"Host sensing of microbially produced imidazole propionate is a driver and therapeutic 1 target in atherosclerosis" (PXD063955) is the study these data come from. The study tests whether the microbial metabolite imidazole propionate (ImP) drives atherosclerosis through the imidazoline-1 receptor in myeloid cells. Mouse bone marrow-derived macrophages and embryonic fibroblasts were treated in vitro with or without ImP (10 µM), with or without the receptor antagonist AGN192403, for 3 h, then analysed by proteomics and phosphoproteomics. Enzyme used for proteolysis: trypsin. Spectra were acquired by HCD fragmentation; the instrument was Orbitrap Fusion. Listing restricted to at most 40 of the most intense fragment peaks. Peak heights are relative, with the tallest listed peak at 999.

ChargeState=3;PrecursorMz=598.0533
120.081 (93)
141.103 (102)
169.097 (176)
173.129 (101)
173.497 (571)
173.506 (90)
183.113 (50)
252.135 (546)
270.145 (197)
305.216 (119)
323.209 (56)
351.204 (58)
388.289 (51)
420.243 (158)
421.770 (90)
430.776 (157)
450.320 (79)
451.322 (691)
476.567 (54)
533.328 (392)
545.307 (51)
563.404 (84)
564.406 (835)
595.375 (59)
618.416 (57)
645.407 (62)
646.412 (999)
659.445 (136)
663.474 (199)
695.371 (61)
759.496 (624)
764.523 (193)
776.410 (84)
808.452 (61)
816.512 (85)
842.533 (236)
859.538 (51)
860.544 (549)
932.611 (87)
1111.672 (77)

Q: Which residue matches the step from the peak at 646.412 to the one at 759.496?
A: Observed 113.084, residue mass 113.084, matched to leucine or isoleucine (L/I).

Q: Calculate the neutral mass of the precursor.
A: Neutral mass: 1791.138 Da; formula: (m/z − 1.00728) × 3.

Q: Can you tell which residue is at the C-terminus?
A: It is lysine (K).

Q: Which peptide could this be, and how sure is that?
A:
#1 [+304.2071]-DLIITPATVLK[+304.2071] (confident)

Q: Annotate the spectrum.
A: 451.322: y1; 564.406: y2; 663.474: y3; 764.523: y4; 932.611: y6; 420.243: b1; 533.328: b2; 646.412: b3; 759.496: b4; 860.544: b5; 842.533: b5-H2O; 1111.672: b8-H2O; 618.416: a3; 141.103: int(PA-CO); 169.097: int(PA); 252.135: int(TPA-H2O); 270.145: int(TPA); 305.216: whole tag

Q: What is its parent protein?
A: Branched-chain-amino-acid aminotransferase, cytosolic (Bcat1, P24288), residues 29 to 39.

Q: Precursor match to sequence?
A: Computed m/z 598.0528, giving +0.8 ppm error.

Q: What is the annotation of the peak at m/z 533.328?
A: m/z: 533.328 | Ion: b2 | Description: the first 2 residues (DL), charge 1+

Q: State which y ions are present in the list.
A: y1, y2, y3, y4 and y6.